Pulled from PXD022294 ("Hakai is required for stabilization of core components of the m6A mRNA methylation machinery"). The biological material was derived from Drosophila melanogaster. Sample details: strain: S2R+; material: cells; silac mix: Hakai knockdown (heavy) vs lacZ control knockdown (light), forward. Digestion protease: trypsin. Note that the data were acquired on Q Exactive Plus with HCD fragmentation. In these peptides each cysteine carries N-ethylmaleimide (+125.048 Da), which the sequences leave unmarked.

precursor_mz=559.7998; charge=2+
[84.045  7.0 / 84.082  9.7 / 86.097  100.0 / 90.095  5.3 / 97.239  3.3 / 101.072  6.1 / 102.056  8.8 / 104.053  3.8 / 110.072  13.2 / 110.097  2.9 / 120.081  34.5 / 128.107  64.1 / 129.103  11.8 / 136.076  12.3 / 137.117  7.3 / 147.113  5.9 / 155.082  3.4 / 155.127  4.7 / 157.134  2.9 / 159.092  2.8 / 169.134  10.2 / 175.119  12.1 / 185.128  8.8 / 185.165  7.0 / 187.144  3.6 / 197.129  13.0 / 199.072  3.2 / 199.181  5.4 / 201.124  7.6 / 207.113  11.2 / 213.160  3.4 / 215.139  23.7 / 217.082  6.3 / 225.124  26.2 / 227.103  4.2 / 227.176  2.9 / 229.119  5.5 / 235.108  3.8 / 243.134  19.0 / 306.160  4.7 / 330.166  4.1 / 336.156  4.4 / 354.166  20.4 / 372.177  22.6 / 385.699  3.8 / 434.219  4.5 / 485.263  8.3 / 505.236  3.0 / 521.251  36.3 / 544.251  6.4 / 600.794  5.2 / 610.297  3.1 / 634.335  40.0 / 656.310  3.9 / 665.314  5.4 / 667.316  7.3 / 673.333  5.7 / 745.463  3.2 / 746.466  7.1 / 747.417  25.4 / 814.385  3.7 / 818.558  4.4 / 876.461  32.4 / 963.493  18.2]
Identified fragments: y1 +R = 175.12 | y2 +M = 306.16 | y3 +Q = 434.22 | y4 +S = 521.25 | y5 +L = 634.34 | y6 +L = 747.42 | y7 +E = 876.46 | y8 +S = 963.49 | b2 +[Acetyl]-LS = 243.13 | b3 +E = 372.18 | b4 +L = 485.26 | b2-H2O = 225.12 | b3-H2O = 354.17 | a1 = 128.11 | a2 = 215.14 | int SE-H2O = 199.07 | int LL-CO = 199.18 | int LS = 201.12 | int SE = 217.08 | int LL = 227.18 | int SEL = 330.17 | Imm-E-H2O = 84.05 | Imm-L/I = 86.10 | Imm-Q = 101.07 | Imm-E = 102.06 | Imm-M = 104.05
Proposed peptide: [Acetyl]-LSELLSQMR (probable, 90%)
Mass error: +4.4 ppm
Explained intensity: 67%
Backbone bonds with an ion: 8 of 8
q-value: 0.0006
Stretches of unproven order: none